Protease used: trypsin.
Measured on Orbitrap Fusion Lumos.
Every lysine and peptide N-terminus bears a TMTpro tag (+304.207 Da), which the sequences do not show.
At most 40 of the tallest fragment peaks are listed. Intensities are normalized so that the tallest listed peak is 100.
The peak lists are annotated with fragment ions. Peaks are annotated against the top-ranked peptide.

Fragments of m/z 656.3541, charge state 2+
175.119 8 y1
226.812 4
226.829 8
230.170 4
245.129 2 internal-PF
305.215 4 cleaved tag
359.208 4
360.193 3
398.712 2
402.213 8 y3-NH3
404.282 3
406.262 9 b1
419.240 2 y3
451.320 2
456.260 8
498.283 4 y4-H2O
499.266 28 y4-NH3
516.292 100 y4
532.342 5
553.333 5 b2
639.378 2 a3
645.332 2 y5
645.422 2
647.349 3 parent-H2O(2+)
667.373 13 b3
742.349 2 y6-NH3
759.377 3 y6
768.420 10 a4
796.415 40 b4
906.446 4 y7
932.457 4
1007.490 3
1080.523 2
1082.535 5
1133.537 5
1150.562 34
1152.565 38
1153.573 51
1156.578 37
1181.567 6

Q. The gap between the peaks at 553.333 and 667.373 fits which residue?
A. The residue mass of asparagine (N) is 114.043, which matches the gap of 114.040.

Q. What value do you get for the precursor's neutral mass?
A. It comes to 1310.694 Da, via (m/z − 1.00728) × 2.

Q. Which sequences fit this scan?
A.
* TFNEPPFR [0.99]